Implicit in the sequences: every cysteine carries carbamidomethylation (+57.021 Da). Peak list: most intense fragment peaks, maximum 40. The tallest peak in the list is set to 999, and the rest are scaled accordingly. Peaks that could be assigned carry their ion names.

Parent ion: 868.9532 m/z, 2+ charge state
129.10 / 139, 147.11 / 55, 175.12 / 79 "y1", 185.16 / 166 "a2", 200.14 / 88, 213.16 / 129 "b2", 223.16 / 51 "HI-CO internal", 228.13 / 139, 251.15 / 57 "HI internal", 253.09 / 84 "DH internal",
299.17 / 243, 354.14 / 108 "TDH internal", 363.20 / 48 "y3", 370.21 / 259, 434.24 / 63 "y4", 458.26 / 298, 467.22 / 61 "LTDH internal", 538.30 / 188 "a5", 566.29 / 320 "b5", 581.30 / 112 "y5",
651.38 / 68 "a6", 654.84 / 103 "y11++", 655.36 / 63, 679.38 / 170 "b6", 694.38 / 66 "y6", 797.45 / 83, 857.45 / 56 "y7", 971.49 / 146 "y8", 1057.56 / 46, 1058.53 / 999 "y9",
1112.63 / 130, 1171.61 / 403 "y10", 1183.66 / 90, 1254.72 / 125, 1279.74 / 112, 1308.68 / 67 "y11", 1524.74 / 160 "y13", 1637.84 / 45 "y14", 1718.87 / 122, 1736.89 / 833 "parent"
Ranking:
1. VLTDHISNYLFASTR [99%]
Molecular formula: C78H121N21O24
Theoretical neutral mass: 1735.8893 Da
Mass error: +1.4 ppm
Share of listed intensity explained: 70%
Bond coverage: 12 of 14
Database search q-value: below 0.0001
Protein's organism: Nitrososphaera viennensis
Residues whose order the peaks leave open: T3-D4, S13-T14

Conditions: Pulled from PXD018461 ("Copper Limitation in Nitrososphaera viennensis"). The sample was prepared from Nitrososphaera viennensis EN76. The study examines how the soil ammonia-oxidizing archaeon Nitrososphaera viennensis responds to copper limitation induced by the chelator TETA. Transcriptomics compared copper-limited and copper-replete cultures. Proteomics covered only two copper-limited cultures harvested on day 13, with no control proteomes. Recorded for this sample: strain: EN76; material: cells; treatment: copper limitation (TETA chelator); time: 13 days; extract: TRIzol protein extract. Digestion: trypsin. What were the spectra measured on? Q Exactive Plus. Fragment m/z values are singly charged equivalents where a charge could be assigned, and as recorded otherwise.